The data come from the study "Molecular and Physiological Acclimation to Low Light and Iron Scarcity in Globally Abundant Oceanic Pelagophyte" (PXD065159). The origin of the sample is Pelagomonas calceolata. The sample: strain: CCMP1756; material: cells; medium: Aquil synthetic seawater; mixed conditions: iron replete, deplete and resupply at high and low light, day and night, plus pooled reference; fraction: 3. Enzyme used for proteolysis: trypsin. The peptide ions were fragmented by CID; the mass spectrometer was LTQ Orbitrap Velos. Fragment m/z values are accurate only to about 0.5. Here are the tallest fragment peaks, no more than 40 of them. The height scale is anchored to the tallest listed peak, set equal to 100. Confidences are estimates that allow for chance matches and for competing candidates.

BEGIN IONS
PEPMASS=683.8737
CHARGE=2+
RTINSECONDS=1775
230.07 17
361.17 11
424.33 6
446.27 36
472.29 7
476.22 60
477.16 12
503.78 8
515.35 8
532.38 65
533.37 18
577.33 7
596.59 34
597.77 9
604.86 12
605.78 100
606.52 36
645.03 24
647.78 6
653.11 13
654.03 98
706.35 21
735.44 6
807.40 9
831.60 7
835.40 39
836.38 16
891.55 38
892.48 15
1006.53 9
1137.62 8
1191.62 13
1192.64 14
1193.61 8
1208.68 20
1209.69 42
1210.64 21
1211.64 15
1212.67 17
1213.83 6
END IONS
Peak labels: [(532.38, "y2 +K(tmt)R"), (891.55, "y5 +TEE"), (446.27, "y5(2+)"), (1006.53, "y6 +D"), (503.78, "y6(2+)"), (361.17, "b1 +(tmt)-M"), (476.22, "b2 +D"), (577.33, "b3 +T"), (706.35, "b4 +E"), (835.40, "b5 +E"), (1192.64, "b6 +K(tmt)"), (515.35, "y2-17"), (807.40, "a5"), (477.16, "b2 isotope"), (533.37, "y2 isotope"), (836.38, "b5 isotope"), (892.48, "y5 isotope"), (1193.61, "b6 isotope")]
Best candidate: (tmt)-MDTEEK(tmt)R
Confidence: 0.99
Mods: a TMT 6/10/11-plex tag on the N-terminus and a TMT 6/10/11-plex tag on K6
Chemical formula: C51[13C]8H101N13[15N]2O19S
Precursor mass error: +0.0 ppm
Bond coverage: 6 of 6
Source protein: Plastid light harvesting protein (PECAL_6P01390, A0A8J2X345)
Position in protein: 190-196
Residues whose order the peaks leave open: none